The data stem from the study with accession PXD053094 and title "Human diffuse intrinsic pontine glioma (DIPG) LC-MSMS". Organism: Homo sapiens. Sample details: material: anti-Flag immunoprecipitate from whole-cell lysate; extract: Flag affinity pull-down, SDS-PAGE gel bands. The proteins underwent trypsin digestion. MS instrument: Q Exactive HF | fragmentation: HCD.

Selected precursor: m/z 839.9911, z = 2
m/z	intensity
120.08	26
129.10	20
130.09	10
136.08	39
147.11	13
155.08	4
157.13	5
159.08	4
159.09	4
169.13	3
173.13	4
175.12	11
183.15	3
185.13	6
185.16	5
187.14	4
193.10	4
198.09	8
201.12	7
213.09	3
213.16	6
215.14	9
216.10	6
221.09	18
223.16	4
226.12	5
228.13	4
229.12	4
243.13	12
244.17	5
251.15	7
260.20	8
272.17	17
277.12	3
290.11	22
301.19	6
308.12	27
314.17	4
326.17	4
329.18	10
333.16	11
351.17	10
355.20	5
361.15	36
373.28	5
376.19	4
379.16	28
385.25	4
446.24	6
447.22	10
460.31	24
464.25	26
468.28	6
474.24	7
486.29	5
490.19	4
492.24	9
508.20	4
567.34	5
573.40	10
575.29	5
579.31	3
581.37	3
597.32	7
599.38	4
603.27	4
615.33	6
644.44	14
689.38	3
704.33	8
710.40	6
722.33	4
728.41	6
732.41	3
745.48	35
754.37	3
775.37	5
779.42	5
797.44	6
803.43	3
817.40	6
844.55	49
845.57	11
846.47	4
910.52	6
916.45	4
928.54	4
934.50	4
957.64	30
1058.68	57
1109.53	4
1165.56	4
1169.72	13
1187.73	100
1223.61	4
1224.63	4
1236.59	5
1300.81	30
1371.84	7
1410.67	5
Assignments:
| m/z | ion |
|---|---|
| 129.10 | y1-H2O+ |
| 130.09 | y1-NH3+ |
| 136.08 | Imm-Y |
| 147.11 | y1+ |
| 157.13 | int. AI-CO |
| 159.08 | int. SA |
| 173.13 | int. VT-CO |
| 185.13 | int. AI |
| 185.16 | int. LV-CO |
| 187.14 | int. TL-CO |
| 193.10 | a2+ |
| 198.09 | int. GSA-H2O |
| 201.12 | int. VT |
| 213.16 | int. LV |
| 215.14 | int. TL |
| 216.10 | int. GSA |
| 221.09 | b2+ |
| 243.13 | int. IE |
| 260.20 | y2+ |
| 290.11 | b3-H2O+ |
| 308.12 | b3+ |
| 314.17 | int. AIE |
| 329.18 | int. GSAI |
| 351.17 | a4+ |
| 361.15 | b4-H2O+ |
| 373.28 | y3+ |
| 379.16 | b4+ |
| 385.25 | int. LVTA |
| 460.31 | y4+ |
| 464.25 | a5+ |
| 474.24 | b5-H2O+ |
| 492.24 | b5+ |
| 573.40 | y5+ |
| 603.27 | b6-H2O+ |
| 644.44 | y6+ |
| 704.33 | b7-H2O+ |
| 722.33 | b7+ |
| 745.48 | y7+ |
| 844.55 | y8+ |
| 957.64 | y9+ |
| 1058.68 | y10+ |
| 1169.72 | y11-H2O+ |
| 1187.73 | y11+ |
| 1300.81 | y12+ |
| 1371.84 | y13+ |
Ranking:
* YGSAIETLVTAISLIK, 99%
PTMs: none | Formula: C77H131N17O24 | Share of listed intensity explained: 71% | Cleavages seen: 14 of 15 | Source protein: Cleavage and polyadenylation specificity factor subunit 6 (CPSF6, Q16630) | Taxon: Homo sapiens